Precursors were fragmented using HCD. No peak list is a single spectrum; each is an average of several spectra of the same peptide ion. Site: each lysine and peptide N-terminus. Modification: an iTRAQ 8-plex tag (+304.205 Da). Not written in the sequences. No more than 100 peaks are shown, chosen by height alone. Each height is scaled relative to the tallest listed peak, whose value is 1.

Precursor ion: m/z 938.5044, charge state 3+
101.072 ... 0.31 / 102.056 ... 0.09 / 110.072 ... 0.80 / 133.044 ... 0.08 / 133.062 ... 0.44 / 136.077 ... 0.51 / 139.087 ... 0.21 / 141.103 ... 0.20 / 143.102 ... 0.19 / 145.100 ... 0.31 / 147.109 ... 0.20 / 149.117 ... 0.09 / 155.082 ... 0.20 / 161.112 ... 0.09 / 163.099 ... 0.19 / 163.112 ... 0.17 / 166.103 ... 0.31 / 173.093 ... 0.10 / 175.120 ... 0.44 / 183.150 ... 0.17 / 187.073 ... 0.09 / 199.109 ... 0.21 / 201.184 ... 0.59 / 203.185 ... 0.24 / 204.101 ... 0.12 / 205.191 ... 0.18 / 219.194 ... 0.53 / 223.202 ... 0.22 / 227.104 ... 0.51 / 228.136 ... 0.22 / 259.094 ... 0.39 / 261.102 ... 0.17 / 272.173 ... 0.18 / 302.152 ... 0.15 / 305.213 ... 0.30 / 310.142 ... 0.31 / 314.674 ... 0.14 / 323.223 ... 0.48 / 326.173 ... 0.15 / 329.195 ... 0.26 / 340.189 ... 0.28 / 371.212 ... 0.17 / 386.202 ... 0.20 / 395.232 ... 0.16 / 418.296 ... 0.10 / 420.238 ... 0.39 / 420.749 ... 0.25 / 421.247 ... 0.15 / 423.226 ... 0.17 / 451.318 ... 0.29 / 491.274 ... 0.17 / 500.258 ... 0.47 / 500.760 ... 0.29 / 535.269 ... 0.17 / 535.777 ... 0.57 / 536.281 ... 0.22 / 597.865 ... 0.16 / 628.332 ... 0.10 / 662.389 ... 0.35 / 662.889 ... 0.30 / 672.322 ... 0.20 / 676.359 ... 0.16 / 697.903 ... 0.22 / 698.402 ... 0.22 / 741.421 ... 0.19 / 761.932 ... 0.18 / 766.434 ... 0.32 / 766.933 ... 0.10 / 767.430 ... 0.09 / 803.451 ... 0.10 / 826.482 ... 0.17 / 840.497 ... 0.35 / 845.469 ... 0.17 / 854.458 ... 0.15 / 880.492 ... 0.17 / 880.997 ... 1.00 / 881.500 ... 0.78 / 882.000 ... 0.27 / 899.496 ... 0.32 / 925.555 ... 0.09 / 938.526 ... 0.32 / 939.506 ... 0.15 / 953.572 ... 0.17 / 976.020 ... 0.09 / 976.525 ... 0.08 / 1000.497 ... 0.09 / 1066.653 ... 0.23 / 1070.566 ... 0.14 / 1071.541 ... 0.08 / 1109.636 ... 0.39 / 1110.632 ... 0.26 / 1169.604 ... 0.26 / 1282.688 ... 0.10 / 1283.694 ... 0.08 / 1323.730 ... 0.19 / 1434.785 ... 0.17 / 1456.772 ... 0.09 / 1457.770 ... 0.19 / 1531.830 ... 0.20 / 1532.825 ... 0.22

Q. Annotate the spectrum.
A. 133.06 (y1+ +N), 204.10 (y2+ +A), 420.24 (b1+ +D), 491.27 (b2+ +A), 628.33 (b3+ +H), 314.67 (b3++), 741.42 (b4+ +L), 371.21 (b4++), 840.50 (b5+ +V), 420.75 (b5++), 953.57 (b6+ +L), 1066.65 (b7+ +L), 597.87 (b8++ +Q), 1323.73 (b9+ +E), 662.39 (b9++), 697.90 (b10++ +A), 761.93 (b11++ +Q), 976.02 (b15++), 187.07 (y2-NH3+), 845.47 (y8-H2O+), 1071.54 (y10-H2O+), 803.45 (b12-H2O++), 854.46 (b13-NH3++), 340.19 (int. PEL), 101.07 (immonium Q), 102.06 (immonium E), 110.07 (immonium H), 305.21 (tag ion), 421.25 (b5++ 13C), 662.89 (b9++ 13C), 698.40 (b10++ 13C), 976.53 (b15++ 13C)

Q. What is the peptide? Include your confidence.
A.
- DAHLVLLQEAQTTPELVQFATAN	99%